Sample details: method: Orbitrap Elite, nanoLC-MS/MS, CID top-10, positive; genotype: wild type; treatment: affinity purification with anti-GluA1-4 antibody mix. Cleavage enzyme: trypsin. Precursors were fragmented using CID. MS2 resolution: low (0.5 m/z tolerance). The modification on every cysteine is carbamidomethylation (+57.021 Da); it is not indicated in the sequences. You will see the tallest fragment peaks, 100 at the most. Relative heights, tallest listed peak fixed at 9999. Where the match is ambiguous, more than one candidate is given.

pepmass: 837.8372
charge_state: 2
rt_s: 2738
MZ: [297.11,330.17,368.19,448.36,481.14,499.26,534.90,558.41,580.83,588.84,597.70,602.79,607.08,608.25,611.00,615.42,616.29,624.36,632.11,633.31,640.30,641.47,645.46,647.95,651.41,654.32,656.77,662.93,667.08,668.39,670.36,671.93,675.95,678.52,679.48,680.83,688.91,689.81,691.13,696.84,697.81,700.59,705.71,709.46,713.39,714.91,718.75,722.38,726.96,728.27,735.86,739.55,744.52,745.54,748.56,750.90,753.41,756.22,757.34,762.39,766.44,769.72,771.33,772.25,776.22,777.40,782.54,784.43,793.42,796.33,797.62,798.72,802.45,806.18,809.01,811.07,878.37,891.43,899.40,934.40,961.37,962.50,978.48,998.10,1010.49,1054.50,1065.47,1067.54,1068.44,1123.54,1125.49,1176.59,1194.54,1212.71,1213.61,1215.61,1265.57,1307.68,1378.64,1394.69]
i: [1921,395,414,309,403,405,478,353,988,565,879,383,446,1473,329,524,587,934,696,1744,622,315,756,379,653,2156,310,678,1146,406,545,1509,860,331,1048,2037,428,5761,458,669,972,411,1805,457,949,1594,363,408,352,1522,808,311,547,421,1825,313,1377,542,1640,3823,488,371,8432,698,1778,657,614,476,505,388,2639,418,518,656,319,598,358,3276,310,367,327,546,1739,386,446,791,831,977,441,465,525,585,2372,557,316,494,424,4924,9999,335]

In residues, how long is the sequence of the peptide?
14 residues in total.

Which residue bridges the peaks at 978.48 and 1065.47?
The residue matching the gap of 86.99 is serine (S), residue mass 87.03.

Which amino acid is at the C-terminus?
Aspartate (D).

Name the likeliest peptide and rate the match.
YFHCPADSSELAYD
Est. probability: 0.99

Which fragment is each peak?
297.11 (y2), 368.19 (y3), 784.43 (y7), 899.40 (y8), 1067.54 (y10), 448.36 (b3), 608.25 (b4), 776.22 (b6), 891.43 (b7), 978.48 (b8), 1065.47 (b9), 1194.54 (b10), 1307.68 (b11), 654.32 (b11++), 1378.64 (b12), 689.81 (b12++), 771.33 (b13++), 679.48 (y6-H2O), 766.44 (y7-H2O), 1176.59 (b10-H2O), 748.56 (a6), 777.40 (b6 isotope), 1068.44 (y10 isotope)

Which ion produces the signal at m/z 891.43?
m/z 891.43 = b7; the first 7 residues (YFHCPAD), charge 1+.

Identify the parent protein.
Protein cornichon homolog 3 (Cnih3, Q6ZWS4, Mus musculus), residues 105 to 118; it is shared, with other genes numbering 1.

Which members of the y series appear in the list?
y2, y3, y7, y8 and y10.

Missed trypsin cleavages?
There are none.